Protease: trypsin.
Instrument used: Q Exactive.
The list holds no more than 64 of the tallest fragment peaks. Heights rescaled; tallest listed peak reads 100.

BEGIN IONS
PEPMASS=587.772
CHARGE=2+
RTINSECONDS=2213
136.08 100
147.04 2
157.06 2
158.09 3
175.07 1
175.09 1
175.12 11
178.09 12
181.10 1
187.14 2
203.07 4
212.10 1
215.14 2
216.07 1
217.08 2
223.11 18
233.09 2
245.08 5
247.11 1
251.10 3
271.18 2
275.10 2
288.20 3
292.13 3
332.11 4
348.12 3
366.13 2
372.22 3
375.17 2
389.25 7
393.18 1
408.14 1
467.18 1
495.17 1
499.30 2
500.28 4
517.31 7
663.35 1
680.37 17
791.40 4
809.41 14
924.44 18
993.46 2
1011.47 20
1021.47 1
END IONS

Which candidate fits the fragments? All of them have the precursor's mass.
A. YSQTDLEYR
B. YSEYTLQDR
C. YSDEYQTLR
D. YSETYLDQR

Final answer: C, YSDEYQTLR.

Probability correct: 99%
Peak labels: 175.12 is y1+ | 288.20 is y2+ | 389.25 is y3+ | 517.31 is y4+ | 680.37 is y5+ | 809.41 is y6+ | 924.44 is y7+ | 1011.47 is y8+ | 251.10 is b2+ | 366.13 is b3+ | 495.17 is b4+ | 158.09 is y1-NH3+ | 271.18 is y2-NH3+ | 372.22 is y3-NH3+ | 499.30 is y4-H2O+ | 500.28 is y4-NH3+ | 663.35 is y5-NH3+ | 791.40 is y6-H2O+ | 993.46 is y8-H2O+ | 233.09 is b2-H2O+ | 348.12 is b3-H2O+ | 223.11 is a2+ | 467.18 is a4+ | 175.07 is internal SD-CO | 187.14 is internal TL-CO | 203.07 is internal SD | 215.14 is internal TL | 217.08 is internal DE-CO | 245.08 is internal DE | 292.13 is internal YQ | 332.11 is internal SDE | 375.17 is internal YQT-H2O | 393.18 is internal YQT | 408.14 is internal DEY | 136.08 is Imm-Y